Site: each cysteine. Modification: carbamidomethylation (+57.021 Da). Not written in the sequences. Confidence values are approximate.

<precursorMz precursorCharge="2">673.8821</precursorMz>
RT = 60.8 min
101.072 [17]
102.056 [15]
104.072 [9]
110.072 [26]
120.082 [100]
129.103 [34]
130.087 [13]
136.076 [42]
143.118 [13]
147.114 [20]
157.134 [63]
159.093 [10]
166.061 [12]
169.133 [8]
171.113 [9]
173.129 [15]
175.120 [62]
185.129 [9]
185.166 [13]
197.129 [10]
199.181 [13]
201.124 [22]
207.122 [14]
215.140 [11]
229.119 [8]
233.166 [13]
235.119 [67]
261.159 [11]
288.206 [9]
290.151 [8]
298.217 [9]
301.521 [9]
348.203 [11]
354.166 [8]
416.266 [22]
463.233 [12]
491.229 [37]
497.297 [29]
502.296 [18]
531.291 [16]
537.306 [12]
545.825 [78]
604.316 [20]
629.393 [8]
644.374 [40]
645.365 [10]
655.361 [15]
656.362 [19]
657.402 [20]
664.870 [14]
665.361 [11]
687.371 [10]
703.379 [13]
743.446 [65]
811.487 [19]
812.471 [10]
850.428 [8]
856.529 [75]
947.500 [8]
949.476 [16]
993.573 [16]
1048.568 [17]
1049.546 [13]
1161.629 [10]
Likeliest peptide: (+27.99)-LDPHLVLDQLR
Confidence: 0.90
PTMs: formylation on the N-terminus
Mass error: +10.6 ppm
Explained intensity: 48%
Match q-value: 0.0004
Residues the ladder does not order: L1-D2
Peak identities: y1+ 175.12; y2+ 288.21; y3+ 416.27; y4+ 531.29; y5+ 644.37; y6+ 743.45; y7+ 856.53; y8++ 497.30; y9++ 545.83; b3+ 354.17; b4+ 491.23; b5+ 604.32; b6+ 703.38; y9-NH3++ 537.31; a2+ 229.12; a4+ 463.23; p-H2O++ 664.87; p-NH3++ 665.36; internal PH 235.12; internal PHL 348.20; Q immonium 101.07; H immonium 110.07

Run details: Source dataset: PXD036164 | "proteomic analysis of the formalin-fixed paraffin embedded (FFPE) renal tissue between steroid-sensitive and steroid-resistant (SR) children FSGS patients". The analysed material came from Homo sapiens. Pediatric focal segmental glomerulosclerosis patients were compared by steroid response to find proteins and pathways linked to steroid resistance. Formalin-fixed paraffin-embedded renal biopsies from steroid-sensitive and steroid-resistant patients were profiled by label-free LC-MS/MS proteomics. Sample conditions: material: kidney biopsy, formalin-fixed paraffin-embedded; clinical group: focal segmental glomerulosclerosis (children). enzyme=trypsin. MS instrument: Q Exactive HF | fragmentation: HCD.